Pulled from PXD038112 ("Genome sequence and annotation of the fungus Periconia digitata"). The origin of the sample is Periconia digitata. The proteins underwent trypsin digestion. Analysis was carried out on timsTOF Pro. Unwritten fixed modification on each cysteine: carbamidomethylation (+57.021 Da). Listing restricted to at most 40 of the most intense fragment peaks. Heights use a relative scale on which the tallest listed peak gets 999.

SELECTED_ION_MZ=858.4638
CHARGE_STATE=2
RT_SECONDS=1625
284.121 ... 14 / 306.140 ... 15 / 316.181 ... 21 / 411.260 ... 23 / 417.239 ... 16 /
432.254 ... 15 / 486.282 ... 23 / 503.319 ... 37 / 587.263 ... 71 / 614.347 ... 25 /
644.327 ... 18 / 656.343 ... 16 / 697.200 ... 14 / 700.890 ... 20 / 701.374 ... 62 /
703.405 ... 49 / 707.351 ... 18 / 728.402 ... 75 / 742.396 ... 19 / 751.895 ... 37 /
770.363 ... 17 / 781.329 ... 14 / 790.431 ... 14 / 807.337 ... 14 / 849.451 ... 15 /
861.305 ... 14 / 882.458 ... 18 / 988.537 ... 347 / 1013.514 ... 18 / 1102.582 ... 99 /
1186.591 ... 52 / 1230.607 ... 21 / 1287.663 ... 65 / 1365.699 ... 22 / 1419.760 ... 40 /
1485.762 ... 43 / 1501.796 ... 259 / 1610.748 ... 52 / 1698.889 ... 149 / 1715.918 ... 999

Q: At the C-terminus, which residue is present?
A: R (arginine).

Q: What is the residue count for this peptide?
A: The peptide is 17 residues long.

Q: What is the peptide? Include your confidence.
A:
* TITIGQNPTSGTLSVAR - 99%

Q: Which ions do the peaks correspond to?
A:
316.18  b3
411.26  b4-H2O
432.25  y4
486.28  b5
614.35  b6
644.33  y13 2+
700.89  y14 2+
703.41  y7
728.40  b7
742.40  y15-H2O 2+
790.43  y8
849.45  p-H2O 2+
988.54  y10
1013.51  b10
1102.58  y11
1287.66  y13
1501.80  y15
1715.92  p

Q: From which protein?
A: Aminotransferase class I/classII large domain-containing protein (PDIGIT_LOCUS2766, A0A9W4U657), residues 255 to 271.

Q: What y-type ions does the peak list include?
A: y4, y7, y8, y10, y11, y13, y14 and y15.

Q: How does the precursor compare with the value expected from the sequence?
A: From the calculated m/z, 858.4680, an error of -4.8 ppm follows.